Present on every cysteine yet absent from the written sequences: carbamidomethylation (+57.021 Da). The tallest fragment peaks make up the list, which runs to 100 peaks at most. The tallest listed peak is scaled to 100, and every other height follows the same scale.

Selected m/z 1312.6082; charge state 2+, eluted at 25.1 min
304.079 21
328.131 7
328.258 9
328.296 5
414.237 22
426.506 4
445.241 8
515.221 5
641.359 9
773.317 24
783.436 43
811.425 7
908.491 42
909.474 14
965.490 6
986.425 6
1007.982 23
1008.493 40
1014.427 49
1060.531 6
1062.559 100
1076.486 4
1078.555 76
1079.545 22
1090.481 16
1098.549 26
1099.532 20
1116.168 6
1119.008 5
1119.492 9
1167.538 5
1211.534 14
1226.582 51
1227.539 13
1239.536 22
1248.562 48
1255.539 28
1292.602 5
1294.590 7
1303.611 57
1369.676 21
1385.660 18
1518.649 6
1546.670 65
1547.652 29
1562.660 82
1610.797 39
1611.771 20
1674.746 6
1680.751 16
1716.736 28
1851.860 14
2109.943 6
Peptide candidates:
1. GDRGENGSP[+15.9949]GAP[+15.9949]GAPGHP[+15.9949]GPP[+15.9949]GPVGPSGK (confidence 0.30)
2. GDRGENGSP[+15.9949]GAPGAP[+15.9949]GHP[+15.9949]GPP[+15.9949]GPVGPSGK (confidence 0.20)
3. GDRGENGSP[+15.9949]GAP[+15.9949]GAP[+15.9949]GHPGPP[+15.9949]GPVGPSGK (confidence 0.20)
The site of the modification is ambiguous.
Matched peaks, assuming the first: y5 (445.241); y7 (641.359); y9 (811.425); y10 (908.491); y11 (965.490); y12 (1078.555); y15 (1369.676); y18 (1610.797); y27++ (1226.582); b5 (515.221); b8 (773.317); b11 (1014.427); b14 (1255.539); b17 (1546.670); b19 (1716.736); b24++ (1090.481); b25++ (1119.008); b26++ (1167.538); b28++ (1239.536); y12-H2O (1060.531); a11 (986.425); a14 (1227.539); precursor-H2O++ (1303.611)

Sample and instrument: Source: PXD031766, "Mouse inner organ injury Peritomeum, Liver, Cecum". Species sampled: Mus musculus. The study asks how internal organs heal injuries, tracing preexisting extracellular matrix labeled with NHS-biotin (EZ-LINK) on the mesothelial surface of peritoneum, liver and cecum. Twenty-four hours after injury at a site distant from the label, labeled matrix from the original patch and from the wound was pulled down and analysed by proteomics to compare organ-specific matrix composition. NHS-EZ-LINK biotin-labeled matrix pulled down with streptavidin; FASP digestion with Lys-C and trypsin; nano-LC C18 (HSS T3, 105 min gradient) on Q Exactive HF, data-dependent top 10, label-free quantification. Digestion: trypsin. Setup: Q Exactive HF, HCD.